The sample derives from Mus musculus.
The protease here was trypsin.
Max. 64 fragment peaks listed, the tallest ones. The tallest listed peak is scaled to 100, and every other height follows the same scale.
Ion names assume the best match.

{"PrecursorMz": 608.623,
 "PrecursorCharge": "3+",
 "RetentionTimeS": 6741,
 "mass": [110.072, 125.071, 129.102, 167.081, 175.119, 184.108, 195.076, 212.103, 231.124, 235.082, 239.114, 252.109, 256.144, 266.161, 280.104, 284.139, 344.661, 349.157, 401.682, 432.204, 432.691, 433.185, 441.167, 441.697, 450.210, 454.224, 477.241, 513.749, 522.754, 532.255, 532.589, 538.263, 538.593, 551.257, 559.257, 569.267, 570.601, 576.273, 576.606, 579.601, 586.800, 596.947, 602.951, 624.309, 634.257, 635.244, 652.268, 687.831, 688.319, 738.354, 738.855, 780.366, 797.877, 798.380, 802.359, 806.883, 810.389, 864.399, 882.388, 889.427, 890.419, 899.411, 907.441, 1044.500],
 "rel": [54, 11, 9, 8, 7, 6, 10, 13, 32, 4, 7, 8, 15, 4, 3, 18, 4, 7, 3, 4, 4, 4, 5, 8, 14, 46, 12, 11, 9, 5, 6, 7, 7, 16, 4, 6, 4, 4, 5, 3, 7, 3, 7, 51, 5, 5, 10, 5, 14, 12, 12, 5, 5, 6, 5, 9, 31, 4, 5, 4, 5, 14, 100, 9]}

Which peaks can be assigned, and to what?
y_1 175.119
y_4 477.241
y_5 624.309
y_6 810.389
y_7 907.441
y_7^2 454.224
y_8 1044.500
y_8^2 522.754
y_9^2 586.800
y_11^2 687.831
y_13^2 806.883
y_13^3 538.263
y_14^3 576.273
b_2 212.103
b_4 450.210
b_6 652.268
b_7 780.366
y_7-18 889.427
y_7-17 890.419
y_8-18^2 513.749
y_13-18^2 797.877
b_2-17 195.076
b_4-18 432.204
b_4-17 433.185
b_6-18 634.257
b_6-17 635.244
b_8-18 899.411
a_2 184.108
parent-17^3 602.951
internal HT 239.114
internal NH 252.109
internal PW-28 256.144
internal KH 266.161
internal PW 284.139
immonium H 110.072
y_13^3 isotope 538.593
y_14^3 isotope 576.606
y_13-18^2 isotope 798.380

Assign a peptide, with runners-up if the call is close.
PNHTSDKHPWFQSSR (confident, 99%)